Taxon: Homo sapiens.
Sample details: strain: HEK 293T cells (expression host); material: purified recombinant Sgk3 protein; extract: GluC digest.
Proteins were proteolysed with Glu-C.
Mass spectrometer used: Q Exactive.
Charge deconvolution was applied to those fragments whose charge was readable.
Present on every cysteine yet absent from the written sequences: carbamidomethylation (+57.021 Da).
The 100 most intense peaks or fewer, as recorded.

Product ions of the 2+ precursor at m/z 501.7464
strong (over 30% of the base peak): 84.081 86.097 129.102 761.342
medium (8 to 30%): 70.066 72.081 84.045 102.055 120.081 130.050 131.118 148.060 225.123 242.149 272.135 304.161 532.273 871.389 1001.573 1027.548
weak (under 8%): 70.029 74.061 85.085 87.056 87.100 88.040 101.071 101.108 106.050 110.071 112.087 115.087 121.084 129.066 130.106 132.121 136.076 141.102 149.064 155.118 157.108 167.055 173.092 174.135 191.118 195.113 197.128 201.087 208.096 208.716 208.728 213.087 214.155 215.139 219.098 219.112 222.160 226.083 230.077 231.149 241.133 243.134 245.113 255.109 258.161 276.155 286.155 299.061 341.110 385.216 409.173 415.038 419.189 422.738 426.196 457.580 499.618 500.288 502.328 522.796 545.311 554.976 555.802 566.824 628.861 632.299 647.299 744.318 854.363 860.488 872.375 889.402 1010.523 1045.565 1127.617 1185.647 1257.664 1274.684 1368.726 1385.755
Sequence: LQNDLDRE, firm, 99%
Elemental formula: C40H67N13O17
Calculated mass: 1001.4778 Da
Matched intensity: 51%
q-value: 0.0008
From protein: Epidermal growth factor receptor substrate 15-like 1 (EPS15L1, Q9UBC2)
Organism: Homo sapiens
Measured neutral mass: 1001.478 Da
Residues the ladder does not order: none
Matched peaks: y1+ (148.060), y2+ (304.161), y3+ (419.189), y4+ (532.273), y5+ (647.299), y6+ (761.342), y7+ (889.402), b2+ (242.149), y1-H2O+ (130.050), y2-H2O+ (286.155), y6-NH3+ (744.318), y7-H2O+ (871.389), y7-NH3+ (872.375), b2-NH3+ (225.123), a2+ (214.155), ND internal (230.077), DR internal (272.135), immonium E-H2O (84.045), immonium L/I (86.097), immonium N (87.056), immonium D (88.040), immonium Q (101.071), immonium E (102.055), immonium R-NH3 (112.087), immonium L/I 13C (87.100), y1+ 13C (149.064)